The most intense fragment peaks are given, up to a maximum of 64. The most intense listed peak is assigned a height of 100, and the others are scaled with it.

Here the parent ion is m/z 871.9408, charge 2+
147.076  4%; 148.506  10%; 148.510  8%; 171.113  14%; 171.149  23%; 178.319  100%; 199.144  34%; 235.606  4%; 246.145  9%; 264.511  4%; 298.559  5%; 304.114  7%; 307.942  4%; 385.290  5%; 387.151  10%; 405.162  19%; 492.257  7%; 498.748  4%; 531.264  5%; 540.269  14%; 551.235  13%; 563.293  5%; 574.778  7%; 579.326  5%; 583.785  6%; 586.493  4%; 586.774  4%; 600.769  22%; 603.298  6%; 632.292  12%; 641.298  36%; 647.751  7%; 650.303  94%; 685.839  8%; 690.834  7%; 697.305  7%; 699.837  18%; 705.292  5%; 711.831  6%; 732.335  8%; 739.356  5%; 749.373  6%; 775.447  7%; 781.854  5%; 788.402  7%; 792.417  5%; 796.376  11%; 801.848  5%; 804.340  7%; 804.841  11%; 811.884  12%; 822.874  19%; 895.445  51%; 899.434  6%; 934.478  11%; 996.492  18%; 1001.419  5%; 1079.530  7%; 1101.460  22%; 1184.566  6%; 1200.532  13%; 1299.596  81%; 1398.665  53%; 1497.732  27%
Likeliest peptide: VVTAAHC[Carbamidomethyl]GVTTSDVVVAG
Reliability: 99%
PTMs: carbamidomethylation on C7
Molecular formula: C73H123N21O26S
Termini: one end was not made by the enzyme
Residues the ladder does not order: T3-H6, T11-S12, A17-G18
What each peak is: 147.076 is y2, 171.113 is int. VA, 171.149 is a2, 199.144 is b2, 246.145 is y3, 304.114 is int. TSD, 405.162 is int. TTSD, 498.748 is b10(2+), 540.269 is b11-18(2+), 579.326 is b6, 583.785 is b12-18(2+), 641.298 is b13-18(2+), 650.303 is b13(2+), 690.834 is b14-18(2+), 699.837 is b14(2+), 739.356 is b7, 749.373 is b15(2+), 796.376 is b8, 895.445 is b9, 996.492 is b10, 1079.530 is b11-18, 1184.566 is b12, 1299.596 is b13, 1398.665 is b14, 1497.732 is b15

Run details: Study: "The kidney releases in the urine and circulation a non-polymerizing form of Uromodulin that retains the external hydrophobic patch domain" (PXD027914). The sample under study is from Homo sapiens. Conditions of this sample: method: Orbitrap Fusion Lumos, chymotrypsin digest, EThcD. Proteolysis: chymotrypsin. MS/MS fragmentation: HCD.